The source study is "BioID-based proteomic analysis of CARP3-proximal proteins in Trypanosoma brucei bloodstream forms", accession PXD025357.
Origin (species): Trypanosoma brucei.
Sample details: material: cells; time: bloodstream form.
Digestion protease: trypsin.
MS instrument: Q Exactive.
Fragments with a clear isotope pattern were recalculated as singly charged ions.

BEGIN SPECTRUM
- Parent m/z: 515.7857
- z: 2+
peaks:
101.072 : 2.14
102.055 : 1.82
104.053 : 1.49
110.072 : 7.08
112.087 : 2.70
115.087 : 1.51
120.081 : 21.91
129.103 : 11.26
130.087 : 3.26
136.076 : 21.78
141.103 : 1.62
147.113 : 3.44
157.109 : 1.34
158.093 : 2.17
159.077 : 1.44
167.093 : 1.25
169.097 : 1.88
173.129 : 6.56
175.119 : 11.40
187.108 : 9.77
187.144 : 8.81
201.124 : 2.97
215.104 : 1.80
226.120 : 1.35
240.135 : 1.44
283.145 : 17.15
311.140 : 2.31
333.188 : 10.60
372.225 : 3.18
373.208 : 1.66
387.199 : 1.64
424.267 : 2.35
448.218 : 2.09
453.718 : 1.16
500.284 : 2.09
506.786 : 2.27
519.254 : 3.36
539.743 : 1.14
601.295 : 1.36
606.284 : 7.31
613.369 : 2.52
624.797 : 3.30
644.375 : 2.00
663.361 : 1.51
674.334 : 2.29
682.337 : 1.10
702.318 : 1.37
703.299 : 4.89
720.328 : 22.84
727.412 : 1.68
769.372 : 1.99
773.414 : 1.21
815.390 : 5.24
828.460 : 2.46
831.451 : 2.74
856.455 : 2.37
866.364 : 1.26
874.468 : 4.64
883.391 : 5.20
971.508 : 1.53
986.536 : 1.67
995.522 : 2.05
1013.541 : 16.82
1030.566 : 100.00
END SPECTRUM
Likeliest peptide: RTELLNER
Confidence in the match: 0.90
Modifications: none
Chemical formula: C42H75N15O15
Calculated mass: 1029.5567 Da
Precursor error: +0.1 ppm
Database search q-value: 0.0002
Precursor neutral mass: 1029.557 Da
Order not shown by the fragments: none
Matched peaks:
102.055	imm. E
112.087	imm. R-NH3
157.109	y_1-H2O
158.093	y_1-NH3
175.119	y_1
387.199	b_3
500.284	b_4
506.786	prec-H2O++
613.369	b_5
644.375	y_5
727.412	b_6
773.414	y_6
828.460	a_7
856.455	b_7
874.468	y_7
1030.566	prec